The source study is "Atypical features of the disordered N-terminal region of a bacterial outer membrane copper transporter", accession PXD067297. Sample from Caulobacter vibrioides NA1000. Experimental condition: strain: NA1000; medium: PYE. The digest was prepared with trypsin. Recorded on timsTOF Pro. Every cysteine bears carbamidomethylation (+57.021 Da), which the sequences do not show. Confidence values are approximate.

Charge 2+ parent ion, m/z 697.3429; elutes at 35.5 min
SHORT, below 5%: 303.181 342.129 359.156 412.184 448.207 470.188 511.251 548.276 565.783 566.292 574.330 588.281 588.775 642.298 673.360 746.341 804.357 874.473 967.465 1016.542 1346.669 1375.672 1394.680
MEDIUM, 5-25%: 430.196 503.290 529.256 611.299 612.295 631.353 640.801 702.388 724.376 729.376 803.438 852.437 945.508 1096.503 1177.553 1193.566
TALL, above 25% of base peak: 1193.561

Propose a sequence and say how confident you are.
LSPEDQLYCLR, near certain, 99%

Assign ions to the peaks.
342.13 internal PED, 470.19 internal PEDQ, 588.28 y9-H2O^2+, 588.78 y9-NH3^2+, 611.30 y4, 640.80 y10^2+, 724.38 y5, 852.44 y6, 967.47 y7, 1096.50 y8, 1193.56 y9

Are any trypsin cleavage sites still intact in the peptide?
There are none.